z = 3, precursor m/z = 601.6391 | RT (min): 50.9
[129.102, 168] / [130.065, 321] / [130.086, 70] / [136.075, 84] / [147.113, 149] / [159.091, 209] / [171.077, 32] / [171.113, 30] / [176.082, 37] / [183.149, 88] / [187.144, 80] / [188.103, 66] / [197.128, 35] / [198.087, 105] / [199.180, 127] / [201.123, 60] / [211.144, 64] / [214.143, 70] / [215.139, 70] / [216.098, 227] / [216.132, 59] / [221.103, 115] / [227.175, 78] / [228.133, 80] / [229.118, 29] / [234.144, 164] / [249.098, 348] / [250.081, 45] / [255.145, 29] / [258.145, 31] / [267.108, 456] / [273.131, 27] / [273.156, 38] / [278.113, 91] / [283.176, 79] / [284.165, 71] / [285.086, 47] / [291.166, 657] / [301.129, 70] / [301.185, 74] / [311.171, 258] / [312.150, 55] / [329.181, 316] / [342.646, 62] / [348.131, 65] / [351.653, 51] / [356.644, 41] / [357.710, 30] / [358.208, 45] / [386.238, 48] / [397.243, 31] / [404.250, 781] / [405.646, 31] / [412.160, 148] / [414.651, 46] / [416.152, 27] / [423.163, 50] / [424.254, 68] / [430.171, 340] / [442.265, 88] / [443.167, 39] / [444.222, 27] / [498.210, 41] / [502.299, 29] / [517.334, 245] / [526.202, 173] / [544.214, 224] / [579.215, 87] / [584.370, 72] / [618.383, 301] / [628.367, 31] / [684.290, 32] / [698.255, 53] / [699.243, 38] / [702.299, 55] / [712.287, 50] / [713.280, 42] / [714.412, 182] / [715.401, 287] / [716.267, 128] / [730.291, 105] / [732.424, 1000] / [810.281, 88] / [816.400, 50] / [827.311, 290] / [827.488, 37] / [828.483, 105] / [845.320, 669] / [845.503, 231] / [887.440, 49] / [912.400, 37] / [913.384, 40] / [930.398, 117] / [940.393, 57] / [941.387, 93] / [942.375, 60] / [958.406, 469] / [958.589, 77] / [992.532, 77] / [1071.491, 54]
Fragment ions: 147.113 = y1 +K; 234.144 = y2 +S; 291.166 = y3 +G; 404.250 = y4 +I; 517.334 = y5 +I; 618.383 = y6 +T; 732.424 = y7 +N; 845.503 = y8 +I; 958.589 = y9 +L; 267.108 = b2 +EH; 430.171 = b3 +Y; 544.214 = b4 +N; 730.291 = b5 +W; 845.320 = b6 +D; 423.163 = b6^2+; 958.406 = b7 +L; 1071.491 = b8 +I; 129.102 = y1-H2O; 130.086 = y1-NH3; 216.132 = y2-H2O; 273.156 = y3-H2O; 386.238 = y4-H2O; 714.412 = y7-H2O; 715.401 = y7-NH3; 357.710 = y7-H2O^2+; 828.483 = y8-NH3; 249.098 = b2-H2O; 412.160 = b3-H2O; 526.202 = b4-H2O; 712.287 = b5-H2O; 356.644 = b5-H2O^2+; 827.311 = b6-H2O; 414.651 = b6-NH3^2+; 940.393 = b7-H2O; 702.299 = a5; 171.113 = internal-IG; 187.144 = internal-TI-CO; 188.103 = internal-NT-CO; 197.128 = internal-TI-H2O; 198.087 = internal-NT-H2O; 199.180 = internal-LI-CO; 201.123 = internal-DL-CO; 215.139 = internal-TI; 216.098 = internal-NT; 227.175 = internal-LI; 228.133 = internal-IN; 229.118 = internal-DL; 258.145 = internal-IGS; 278.113 = internal-YN; 301.129 = internal-HY; 311.171 = internal-INT-H2O; 329.181 = internal-INT; 442.265 = internal-LINT; 579.215 = internal-YNWD; 136.075 = imm(Y); 159.091 = imm(W)
Assignment: EHYNWDLINTIIGSK 99%
Modifications: none
Theoretical neutral mass: 1801.8999 Da
Precursor mass error: -2.5 ppm
Share of listed intensity explained: 79%
Observed mass: 1801.895 Da

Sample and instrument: Organism(s): Salmonella enterica subsp. enterica serovar Cerro. Protease used: trypsin. Instrument: Q Exactive.